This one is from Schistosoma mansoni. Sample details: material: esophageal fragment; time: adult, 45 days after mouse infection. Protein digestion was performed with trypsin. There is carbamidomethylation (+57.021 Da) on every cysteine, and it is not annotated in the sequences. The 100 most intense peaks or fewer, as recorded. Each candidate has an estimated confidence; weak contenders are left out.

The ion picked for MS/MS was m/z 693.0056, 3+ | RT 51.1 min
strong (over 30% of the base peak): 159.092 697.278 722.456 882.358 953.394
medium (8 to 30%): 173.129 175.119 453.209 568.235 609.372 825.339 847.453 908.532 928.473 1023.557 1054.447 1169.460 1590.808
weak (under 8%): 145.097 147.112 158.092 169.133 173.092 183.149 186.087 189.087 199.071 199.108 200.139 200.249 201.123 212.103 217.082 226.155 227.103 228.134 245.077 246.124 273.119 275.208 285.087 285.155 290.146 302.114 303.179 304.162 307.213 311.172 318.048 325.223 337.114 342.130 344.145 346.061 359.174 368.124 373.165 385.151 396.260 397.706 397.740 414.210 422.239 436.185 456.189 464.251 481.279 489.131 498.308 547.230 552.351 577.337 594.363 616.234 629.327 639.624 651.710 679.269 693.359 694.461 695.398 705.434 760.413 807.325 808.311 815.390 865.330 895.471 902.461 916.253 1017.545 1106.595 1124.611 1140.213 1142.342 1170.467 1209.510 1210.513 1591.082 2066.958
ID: KPVNLGLWDTAGQEDYDR, 0.99
Modifications: none
Molecular formula: C91H137N25O31
Explained intensity: 74%
Cleavages seen: 15 of 17
What each peak is: 175.119 = y1, 290.146 = y2, 453.209 = y3, 568.235 = y4, 697.278 = y5, 825.339 = y6, 882.358 = y7, 953.394 = y8, 1054.447 = y9, 1169.460 = y10, 226.155 = b2, 325.223 = b3, 552.351 = b5, 609.372 = b6, 722.456 = b7, 908.532 = b8, 1023.557 = b9, 1124.611 = b10, 158.092 = y1-17, 273.119 = y2-17, 436.185 = y3-17, 679.269 = y5-18, 807.325 = y6-18, 808.311 = y6-17, 865.330 = y7-17, 307.213 = b3-18, 422.239 = b4-17, 705.434 = b7-17, 1106.595 = b10-18, 694.461 = a7, 145.097 = internal TA-28, 173.092 = internal TA, 186.087 = internal GQ, 189.087 = internal DT-28, 199.071 = internal DT-18, 200.139 = internal NL-28, 217.082 = internal DT, 228.134 = internal NL, 245.077 = internal ED, 285.155 = internal NLG, 302.114 = internal WD, 311.172 = internal PVN, 481.279 = internal PVNLG, 594.363 = internal PVNLGL, 159.092 = imm. W, 1170.467 = y10 isotope